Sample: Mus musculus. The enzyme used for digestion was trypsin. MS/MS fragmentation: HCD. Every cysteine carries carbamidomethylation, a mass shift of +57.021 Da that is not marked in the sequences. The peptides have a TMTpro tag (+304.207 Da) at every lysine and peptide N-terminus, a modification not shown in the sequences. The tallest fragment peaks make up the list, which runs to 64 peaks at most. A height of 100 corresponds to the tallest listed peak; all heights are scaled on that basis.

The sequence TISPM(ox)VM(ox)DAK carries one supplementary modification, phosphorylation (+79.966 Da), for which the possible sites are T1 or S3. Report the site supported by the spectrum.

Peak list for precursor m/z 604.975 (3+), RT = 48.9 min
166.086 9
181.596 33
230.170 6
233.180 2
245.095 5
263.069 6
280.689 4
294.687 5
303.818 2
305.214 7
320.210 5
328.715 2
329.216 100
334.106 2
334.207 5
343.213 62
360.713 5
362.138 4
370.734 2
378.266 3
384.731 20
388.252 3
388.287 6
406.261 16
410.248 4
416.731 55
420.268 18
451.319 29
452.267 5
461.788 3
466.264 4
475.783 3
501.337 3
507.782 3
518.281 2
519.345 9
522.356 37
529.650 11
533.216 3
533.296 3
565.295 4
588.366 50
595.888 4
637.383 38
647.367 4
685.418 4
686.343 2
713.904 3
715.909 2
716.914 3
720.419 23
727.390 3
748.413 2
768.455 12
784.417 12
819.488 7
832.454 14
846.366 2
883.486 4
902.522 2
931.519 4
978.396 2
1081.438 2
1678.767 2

The modification is placed on S3, which gives TIS(ph)PM(ox)VM(ox)DAK. b1 at 406.261 and b2 at 519.345 can be matched with the modification on S3, but not with it on T1.

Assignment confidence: 0.99
Matched peaks: 305.21 = tag ion; 334.11 = int(M(ox)DA); 362.14 = int(VM(ox)D); 378.27 = a1; 406.26 = b1; 451.32 = y1; 501.34 = b2-H2O; 519.35 = b2; 522.36 = y2; 588.37 = b3-H3PO4; 637.38 = y3; 685.42 = b4-H3PO4; 686.34 = b3; 720.42 = y4-CH4SO; 784.42 = y4; 819.49 = y5-CH4SO; 832.45 = b5-H3PO4; 883.49 = y5; 931.52 = b6-H3PO4